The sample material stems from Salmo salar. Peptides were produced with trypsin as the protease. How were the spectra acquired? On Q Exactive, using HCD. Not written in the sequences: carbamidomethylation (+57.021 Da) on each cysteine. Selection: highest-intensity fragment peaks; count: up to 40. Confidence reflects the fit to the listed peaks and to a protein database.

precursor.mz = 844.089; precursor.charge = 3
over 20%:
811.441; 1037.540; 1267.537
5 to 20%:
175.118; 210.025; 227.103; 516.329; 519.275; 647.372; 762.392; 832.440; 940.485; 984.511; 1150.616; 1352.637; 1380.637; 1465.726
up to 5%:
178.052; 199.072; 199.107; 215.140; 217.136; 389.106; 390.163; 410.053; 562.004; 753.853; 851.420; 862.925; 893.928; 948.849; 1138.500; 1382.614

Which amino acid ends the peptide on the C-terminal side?
Arginine (R).

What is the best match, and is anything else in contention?
RVFIMDSCEELIPEYLNFVR (very high, 99%)

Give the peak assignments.
y1: 175.118
internal PE-CO: 199.107
internal PE: 227.103
internal PEY: 390.163
b4: 516.329
y8(2+): 519.275
b5: 647.372
b6: 762.392
y6: 811.441
y7: 940.485
y8: 1037.540
b9: 1138.500
y9: 1150.616
b10: 1267.537
a11: 1352.637
b11: 1380.637

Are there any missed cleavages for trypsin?
Missed cleavage count: 1; located after R1.